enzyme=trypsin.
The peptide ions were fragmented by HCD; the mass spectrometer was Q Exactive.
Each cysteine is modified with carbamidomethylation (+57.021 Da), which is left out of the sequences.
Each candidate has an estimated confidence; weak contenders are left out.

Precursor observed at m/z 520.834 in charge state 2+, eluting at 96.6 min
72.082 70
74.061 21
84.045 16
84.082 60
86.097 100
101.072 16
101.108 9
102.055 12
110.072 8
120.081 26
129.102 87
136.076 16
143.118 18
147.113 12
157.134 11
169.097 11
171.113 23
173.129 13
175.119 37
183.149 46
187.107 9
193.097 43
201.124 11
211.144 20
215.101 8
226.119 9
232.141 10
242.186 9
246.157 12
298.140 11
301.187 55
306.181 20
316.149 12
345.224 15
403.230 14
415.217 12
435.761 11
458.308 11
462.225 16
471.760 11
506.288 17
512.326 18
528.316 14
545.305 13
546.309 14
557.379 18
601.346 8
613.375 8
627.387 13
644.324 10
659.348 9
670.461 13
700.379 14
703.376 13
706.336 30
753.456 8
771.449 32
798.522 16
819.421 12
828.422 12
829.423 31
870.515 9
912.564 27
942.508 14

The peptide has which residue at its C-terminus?
R, arginine.

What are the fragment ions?
  175.119 y1 +R
  232.141 y2 +G
  345.224 y3 +I
  458.308 y4 +L
  557.379 y5 +V
  670.461 y6 +L
  798.522 y7 +Q
  912.564 y8 +N
  226.119 b2-NH3
  101.108 a1
  72.082 imm. V
  84.045 imm. Q-NH3
  84.082 imm. K-NH3
  86.097 imm. L/I
  101.072 imm. Q

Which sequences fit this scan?
* KNQLVLIGR: 99%

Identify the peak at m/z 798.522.
m/z 798.522 is due to y7, that is, the last 7 residues (QLVLIGR), charge 1+.

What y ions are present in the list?
y1, y2, y3, y4, y5, y6, y7 and y8.